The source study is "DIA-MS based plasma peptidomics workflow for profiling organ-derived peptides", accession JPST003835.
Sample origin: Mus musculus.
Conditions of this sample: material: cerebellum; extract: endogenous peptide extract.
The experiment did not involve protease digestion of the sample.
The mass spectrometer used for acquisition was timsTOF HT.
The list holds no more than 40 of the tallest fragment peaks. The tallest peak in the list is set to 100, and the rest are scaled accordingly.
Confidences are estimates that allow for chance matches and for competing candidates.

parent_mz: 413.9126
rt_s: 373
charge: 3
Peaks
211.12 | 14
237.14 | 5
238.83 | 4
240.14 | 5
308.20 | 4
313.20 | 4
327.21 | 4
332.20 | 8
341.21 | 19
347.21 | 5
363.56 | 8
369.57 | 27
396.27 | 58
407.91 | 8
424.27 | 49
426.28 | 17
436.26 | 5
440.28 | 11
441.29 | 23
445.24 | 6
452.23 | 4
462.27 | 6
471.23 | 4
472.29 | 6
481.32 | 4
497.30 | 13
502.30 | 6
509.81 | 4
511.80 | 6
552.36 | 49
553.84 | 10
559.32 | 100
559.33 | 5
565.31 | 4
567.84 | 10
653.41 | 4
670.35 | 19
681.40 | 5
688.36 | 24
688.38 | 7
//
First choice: ARPVKEPRSLS
Est. probability: 99%
Close rivals: none
Error: +5.2 ppm
Matched intensity: 68%
Cleavages seen: 5 of 10
Protein: ProSAAS (Pcsk1n, Q9QXV0)
Organism: Mus musculus
Annotated peaks: y4 (462.27), y5 (559.32), y6 (688.36), b4 (424.27), b5 (552.36), b6 (681.40), b6++ (341.21), b10++ (567.84), y4-NH3 (445.24), y6-H2O (670.35), b2-NH3 (211.12), b6-H2O++ (332.20), b10-NH3++ (559.33), a4 (396.27), a6 (653.41), precursor-H2O+++ (407.91), RPVK internal (481.32)